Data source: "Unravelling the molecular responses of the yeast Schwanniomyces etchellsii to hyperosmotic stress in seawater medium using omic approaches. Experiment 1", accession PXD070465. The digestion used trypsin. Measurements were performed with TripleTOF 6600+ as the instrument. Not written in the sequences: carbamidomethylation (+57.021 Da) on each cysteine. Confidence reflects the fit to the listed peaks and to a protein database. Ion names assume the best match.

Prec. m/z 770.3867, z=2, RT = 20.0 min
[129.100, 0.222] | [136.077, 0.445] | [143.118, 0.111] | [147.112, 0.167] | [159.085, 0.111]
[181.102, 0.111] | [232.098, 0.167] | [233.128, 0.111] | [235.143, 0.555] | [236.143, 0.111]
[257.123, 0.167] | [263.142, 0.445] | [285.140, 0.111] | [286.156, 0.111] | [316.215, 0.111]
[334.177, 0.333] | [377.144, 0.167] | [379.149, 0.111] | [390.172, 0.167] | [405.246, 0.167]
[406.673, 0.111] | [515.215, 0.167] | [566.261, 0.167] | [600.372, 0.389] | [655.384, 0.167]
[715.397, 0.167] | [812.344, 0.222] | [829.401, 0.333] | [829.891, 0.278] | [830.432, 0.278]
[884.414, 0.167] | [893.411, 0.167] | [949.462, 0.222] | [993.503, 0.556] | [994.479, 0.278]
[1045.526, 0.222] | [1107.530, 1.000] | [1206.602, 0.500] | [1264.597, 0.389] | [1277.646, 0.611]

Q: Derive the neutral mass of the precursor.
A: 1538.759 Da, which is the difference m/z − 1.00728 multiplied by 2.

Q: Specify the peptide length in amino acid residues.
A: Number of residues: 14.

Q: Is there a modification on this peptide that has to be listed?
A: No modification to report.

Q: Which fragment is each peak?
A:
- 147.11: y1 +K
- 600.37: y6
- 715.40: y7 +D
- 830.43: y8 +D
- 993.50: y9 +Y
- 1107.53: y10 +N
- 1206.60: y11 +V
- 1277.65: y12 +A
- 263.14: b2 +YV
- 334.18: b3 +A
- 235.14: a2
- 136.08: immonium Y

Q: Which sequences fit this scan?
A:
1) YVAVNYDDPASVVK, high

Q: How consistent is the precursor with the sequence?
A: By calculation the m/z is 770.3881, which means an error of -1.8 ppm.